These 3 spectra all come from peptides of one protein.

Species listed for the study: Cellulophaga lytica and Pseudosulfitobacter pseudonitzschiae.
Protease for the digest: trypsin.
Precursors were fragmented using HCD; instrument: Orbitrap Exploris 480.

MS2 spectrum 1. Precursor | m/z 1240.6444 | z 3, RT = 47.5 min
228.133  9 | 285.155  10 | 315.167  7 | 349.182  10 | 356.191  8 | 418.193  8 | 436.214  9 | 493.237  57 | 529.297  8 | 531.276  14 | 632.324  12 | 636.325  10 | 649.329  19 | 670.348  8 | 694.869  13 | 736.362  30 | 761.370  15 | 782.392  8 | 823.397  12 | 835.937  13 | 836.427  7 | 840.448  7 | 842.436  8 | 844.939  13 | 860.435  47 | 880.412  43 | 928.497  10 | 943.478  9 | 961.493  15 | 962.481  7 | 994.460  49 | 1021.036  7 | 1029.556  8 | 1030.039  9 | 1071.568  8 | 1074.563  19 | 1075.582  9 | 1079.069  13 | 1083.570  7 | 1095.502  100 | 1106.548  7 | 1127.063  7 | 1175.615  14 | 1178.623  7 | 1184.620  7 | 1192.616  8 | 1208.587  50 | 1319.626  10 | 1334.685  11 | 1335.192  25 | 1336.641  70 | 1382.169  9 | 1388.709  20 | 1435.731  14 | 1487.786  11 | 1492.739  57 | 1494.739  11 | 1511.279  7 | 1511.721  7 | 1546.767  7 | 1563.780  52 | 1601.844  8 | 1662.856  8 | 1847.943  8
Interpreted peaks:
ion	m/z
y12	1095.50
y14	1336.64
y16	1492.74
y5	493.24
y17	1563.78
y13	1208.59
y11	994.46
b8	860.44
y10	880.41
y8	736.36
b13	1388.71
y7	649.33
b10	1074.56
b9	961.49
b7	761.37
y15	1435.73
b11	1175.62
b5	531.28
b13²⁺	694.87
b16²⁺	844.94
b16-H2O²⁺	835.94
b21²⁺	1079.07
b6	632.32
y9	823.40
b14	1487.79
b12-H2O²⁺	636.33
y14-NH3	1319.63
y3	349.18
GQV internal	285.16
b18-NH3²⁺	928.50
b9-H2O	943.48
QV internal	228.13
y4	436.21
b15	1601.84
y17²⁺	782.39
AGQV internal	356.19
y18	1662.86
b24²⁺	1192.62
y20	1847.94
b8-H2O	842.44
b20²⁺	1029.56
b4	418.19
TNV internal	315.17
y17-NH3	1546.77
b16-NH3²⁺	836.43
b20-NH3²⁺	1021.04
Sequence: SSDKLTEVTLTNVVNSLAGQVAGVQITNGSSGVGSSSR 0.99

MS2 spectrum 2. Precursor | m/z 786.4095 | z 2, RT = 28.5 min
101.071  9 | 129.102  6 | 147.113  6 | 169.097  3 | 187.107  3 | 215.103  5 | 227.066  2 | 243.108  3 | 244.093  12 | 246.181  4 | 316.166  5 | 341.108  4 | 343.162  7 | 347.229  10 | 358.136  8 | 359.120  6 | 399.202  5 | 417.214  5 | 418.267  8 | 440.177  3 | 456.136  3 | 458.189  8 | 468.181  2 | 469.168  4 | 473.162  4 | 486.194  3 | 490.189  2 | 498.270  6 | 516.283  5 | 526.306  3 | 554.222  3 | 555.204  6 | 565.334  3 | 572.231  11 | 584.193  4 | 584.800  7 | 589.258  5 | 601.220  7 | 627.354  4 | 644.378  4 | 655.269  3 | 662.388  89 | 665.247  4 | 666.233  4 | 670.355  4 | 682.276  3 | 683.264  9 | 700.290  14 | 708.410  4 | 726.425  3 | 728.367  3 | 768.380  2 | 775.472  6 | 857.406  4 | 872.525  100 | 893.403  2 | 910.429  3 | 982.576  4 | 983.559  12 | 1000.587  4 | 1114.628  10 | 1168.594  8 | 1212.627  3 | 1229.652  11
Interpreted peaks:
ion	m/z
y8	872.53
y6	662.39
b6	700.29
y9-NH3	983.56
DQ internal	244.09
b5	572.23
y11	1229.65
y10	1114.63
y3	347.23
imm Q	101.07
b6-NH3	683.26
y4	418.27
b4	458.19
QDN internal	358.14
b3	343.16
DQD internal	359.12
y1	147.11
y7	775.47
y1-H2O	129.10
b5-NH3	555.20
PFAT internal	417.21
b2	215.10
PFA internal	316.17
PFATV internal	516.28
y2	246.18
y9	1000.59
y6-H2O	644.38
y9-H2O	982.58
y12-H2O²⁺	670.36
PIPFAT internal	627.35
DQDN internal	473.16
b5-H2O	554.22
b8	910.43
QDNQ internal	486.19
b4-H2O	440.18
y13-NH3²⁺	728.37
y11-NH3	1212.63
b6-H2O	682.28
NQ internal	243.11
y5	565.33
PIPFA internal	526.31
a2	187.11
b8-NH3	893.40
Sequence: VDQDNQPIPFATVK 0.99

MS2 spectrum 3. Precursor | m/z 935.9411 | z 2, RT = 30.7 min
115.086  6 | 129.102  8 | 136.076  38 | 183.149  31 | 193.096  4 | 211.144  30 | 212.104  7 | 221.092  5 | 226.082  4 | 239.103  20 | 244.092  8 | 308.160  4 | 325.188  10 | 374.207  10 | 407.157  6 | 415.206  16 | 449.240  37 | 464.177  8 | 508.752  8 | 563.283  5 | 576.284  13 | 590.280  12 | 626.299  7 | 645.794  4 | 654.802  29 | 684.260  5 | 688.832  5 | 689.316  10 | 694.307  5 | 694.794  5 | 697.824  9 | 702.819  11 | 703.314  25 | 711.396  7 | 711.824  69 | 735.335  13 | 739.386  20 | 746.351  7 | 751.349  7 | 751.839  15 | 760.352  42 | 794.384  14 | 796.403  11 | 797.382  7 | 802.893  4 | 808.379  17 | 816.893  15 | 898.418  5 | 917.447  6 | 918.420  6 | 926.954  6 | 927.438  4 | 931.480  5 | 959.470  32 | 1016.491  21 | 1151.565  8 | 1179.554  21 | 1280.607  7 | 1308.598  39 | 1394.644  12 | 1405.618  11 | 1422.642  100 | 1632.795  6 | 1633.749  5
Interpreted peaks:
ion	m/z
b13	1422.64
b13²⁺	711.82
b14²⁺	760.35
b12	1308.60
imm Y	136.08
y4	449.24
b9	959.47
PL-CO internal	183.15
PL internal	211.14
b12²⁺	654.80
b13-NH3²⁺	703.31
b11	1179.55
b10	1016.49
y2	239.10
b7	739.39
b15-NH3²⁺	808.38
b4	415.21
b14-NH3²⁺	751.84
b15²⁺	816.89
a13	1394.64
b11²⁺	590.28
b13-NH3	1405.62
b8	796.40
b13-H2O²⁺	702.82
PNL internal	325.19
PLY internal	374.21
EN internal	244.09
GYEN internal	464.18
a11	1151.57
b10²⁺	508.75
b6	626.30
PN internal	212.10
a12	1280.61
b14-H2O²⁺	751.35
YEN internal	407.16
y2-H2O	221.09
y5	563.28
a9	931.48
b16²⁺	898.42
EN-H2O internal	226.08
b12-H2O²⁺	645.79
Sequence: SGNRPNLGYGYENPLYG 0.99

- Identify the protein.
  TonB-dependent receptor plug (Celly_1371, F0RHT4, Cellulophaga lytica).

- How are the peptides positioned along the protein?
  VDQDNQPIPFATVK (28-41), SSDKLTEVTLTNVVNSLAGQVAGVQITNGSSGVGSSSR (125-162), SGNRPNLGYGYENPLYG (432-448).

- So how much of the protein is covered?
  Covered residues: 69/1072 (6%).